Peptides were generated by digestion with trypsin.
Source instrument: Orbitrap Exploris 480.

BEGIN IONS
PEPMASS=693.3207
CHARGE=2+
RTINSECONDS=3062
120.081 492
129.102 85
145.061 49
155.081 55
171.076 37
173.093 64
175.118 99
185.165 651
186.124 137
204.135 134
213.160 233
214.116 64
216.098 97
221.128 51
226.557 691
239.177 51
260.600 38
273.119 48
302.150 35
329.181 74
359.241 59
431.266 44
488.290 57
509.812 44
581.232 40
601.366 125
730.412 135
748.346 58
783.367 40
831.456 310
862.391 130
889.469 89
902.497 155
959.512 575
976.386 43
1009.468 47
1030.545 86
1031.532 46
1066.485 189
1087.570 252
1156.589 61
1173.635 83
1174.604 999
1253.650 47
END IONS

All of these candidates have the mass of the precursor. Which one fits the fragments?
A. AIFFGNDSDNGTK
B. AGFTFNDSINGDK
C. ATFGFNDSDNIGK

C

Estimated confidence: 99%
Interpreted peaks:
* 204.135 = y2
* 431.266 = y4
* 748.346 = y7
* 862.391 = y8
* 1009.468 = y9
* 1066.485 = y10
* 173.093 = b2
* 129.102 = y1-18
* 186.124 = y2-18
* 155.081 = b2-18
* 302.150 = b3-18
* 120.081 = imm(F)